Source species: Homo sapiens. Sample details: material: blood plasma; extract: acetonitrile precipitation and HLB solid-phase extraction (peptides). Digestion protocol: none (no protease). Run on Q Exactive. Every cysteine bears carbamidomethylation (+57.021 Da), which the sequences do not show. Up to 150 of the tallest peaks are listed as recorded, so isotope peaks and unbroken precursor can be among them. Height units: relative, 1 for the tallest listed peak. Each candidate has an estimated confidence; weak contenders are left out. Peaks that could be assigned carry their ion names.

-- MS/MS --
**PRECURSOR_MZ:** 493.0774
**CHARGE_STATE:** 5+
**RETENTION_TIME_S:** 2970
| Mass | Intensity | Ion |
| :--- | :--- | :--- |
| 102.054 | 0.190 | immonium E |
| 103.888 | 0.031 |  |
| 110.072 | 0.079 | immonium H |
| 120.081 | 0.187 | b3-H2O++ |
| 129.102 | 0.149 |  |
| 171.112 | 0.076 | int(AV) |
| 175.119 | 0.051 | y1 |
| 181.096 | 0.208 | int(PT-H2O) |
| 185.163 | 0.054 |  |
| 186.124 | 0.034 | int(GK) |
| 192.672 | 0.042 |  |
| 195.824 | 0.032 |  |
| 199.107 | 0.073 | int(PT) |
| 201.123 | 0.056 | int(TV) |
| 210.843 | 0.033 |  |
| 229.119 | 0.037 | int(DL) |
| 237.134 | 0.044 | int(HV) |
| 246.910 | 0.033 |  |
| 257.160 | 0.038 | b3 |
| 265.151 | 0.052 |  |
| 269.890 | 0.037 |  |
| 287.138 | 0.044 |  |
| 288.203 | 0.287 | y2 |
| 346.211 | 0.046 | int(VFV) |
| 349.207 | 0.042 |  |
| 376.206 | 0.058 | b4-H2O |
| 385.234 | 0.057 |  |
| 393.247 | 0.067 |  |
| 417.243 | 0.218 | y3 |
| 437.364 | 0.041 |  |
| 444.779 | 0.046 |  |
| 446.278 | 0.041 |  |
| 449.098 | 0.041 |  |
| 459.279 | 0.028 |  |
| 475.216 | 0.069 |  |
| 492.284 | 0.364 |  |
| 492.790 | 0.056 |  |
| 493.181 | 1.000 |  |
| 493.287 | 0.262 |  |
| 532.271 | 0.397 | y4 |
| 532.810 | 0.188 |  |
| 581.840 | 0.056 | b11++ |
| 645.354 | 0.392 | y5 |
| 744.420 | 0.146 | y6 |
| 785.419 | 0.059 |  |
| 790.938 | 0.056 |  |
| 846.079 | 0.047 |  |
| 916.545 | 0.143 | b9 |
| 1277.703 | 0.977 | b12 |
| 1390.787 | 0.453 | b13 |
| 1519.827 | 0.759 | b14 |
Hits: {"AGKHVPRAVFVDLEPTVIDEIR": 0.99}
Mods: none | Calculated monoisotopic mass: 2460.3489 Da | Precursor error: +0.7 ppm | Matched intensity: 63% | Backbone bonds with an ion: 12 of 21 | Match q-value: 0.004